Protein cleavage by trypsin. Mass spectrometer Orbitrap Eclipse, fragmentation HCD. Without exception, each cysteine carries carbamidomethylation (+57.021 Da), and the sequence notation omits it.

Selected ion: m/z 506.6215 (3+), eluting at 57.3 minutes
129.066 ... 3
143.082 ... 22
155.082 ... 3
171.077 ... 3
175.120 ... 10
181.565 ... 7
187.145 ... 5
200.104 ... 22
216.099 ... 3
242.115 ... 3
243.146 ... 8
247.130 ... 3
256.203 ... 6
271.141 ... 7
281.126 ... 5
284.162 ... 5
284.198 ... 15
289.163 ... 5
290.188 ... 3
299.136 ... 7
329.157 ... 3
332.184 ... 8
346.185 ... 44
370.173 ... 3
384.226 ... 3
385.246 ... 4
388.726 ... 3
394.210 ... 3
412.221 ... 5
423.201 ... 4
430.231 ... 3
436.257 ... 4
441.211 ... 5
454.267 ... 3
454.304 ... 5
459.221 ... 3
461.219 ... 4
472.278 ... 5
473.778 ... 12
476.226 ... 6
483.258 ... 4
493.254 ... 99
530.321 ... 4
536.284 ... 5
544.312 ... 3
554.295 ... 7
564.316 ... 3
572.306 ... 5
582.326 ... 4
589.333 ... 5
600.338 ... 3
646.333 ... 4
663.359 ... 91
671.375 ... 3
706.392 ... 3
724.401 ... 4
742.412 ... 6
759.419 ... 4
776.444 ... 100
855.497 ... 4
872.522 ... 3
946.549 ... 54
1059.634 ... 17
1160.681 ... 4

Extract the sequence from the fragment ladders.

Precursor (3+) at m/z 506.6215: neutral mass 1516.843 Da.

From the C-terminus, the y series, with water plus one proton (19.018) as its origin:
y1 175.120: +156.102 = R
y2 289.163: +114.043 = N
y3 346.185: +57.022 = G
y4 493.254: +147.069 = F
y ion 663.359: +170.105 = a gap consistent with A + V, or G + L/I
y ion 776.444: +113.085 = L/I
y ion 946.549: +170.105 = a gap consistent with A + V, or G + L/I
y ion 1059.634: +113.085 = L/I
y ion 1160.681: +101.047 = T
What is left from the last y ion to MH+: 357.17 = an unassigned stretch

Stepping through the b ions from the N-terminus, beginning from a proton (1.007):
b2 143.082: +142.075 = tentatively A + A
b3 200.104: +57.022 = G
b4 271.141: +71.037 = A
b6 459.221: +188.080 = a gap consistent with G + M, or S + T
b7 572.306: +113.085 = L/I
b ion 742.412: +170.106 = a gap consistent with A + V, or G + L/I
b ion 855.497: +113.085 = L/I

Between the cleavages of b 271.141 and y 1160.681, by the precursor mass: 87.04 = S

The steps fix {142.075}GASTL{170.106}L{170.105}FGNR, where a mass stands for residues that they leave open. Each L may be isoleucine.

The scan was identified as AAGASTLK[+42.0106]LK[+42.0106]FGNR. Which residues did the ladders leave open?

AA weighs 142.074, for the gap of 142.075.
K[+42.0106] weighs 170.106, for the gap of 170.106.
K[+42.0106] weighs 170.106, for the gap of 170.105.
Calculated mass 1516.836 Da; observed 1516.843 Da.

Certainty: fairly high, 90%
Ion assignments: 129.066 internal AG; 143.082 b2; 175.120 y1; 200.104 b3; 216.099 internal GAS; 243.146 a4; 247.130 y4++; 256.203 internal LK[+42.0106]-CO; 271.141 b4; 284.198 internal LK[+42.0106]; 289.163 y2; 329.157 y3-NH3; 332.184 y5++; 346.185 y3; 385.246 internal TLK[+42.0106]; 388.726 y6++; 441.211 b6-H2O; 454.304 internal K[+42.0106]LK[+42.0106]; 459.221 b6; 472.278 internal STLK[+42.0106]; 473.778 y7++; 476.226 y4-NH3; 493.254 y4; 530.321 y8++; 544.312 a7; 554.295 b7-H2O; 572.306 b7; 646.333 y5-NH3; 663.359 y5; 724.401 b8-H2O; 742.412 b8; 759.419 y6-NH3; 776.444 y6; 855.497 b9; 946.549 y7; 1059.634 y8; 1160.681 y9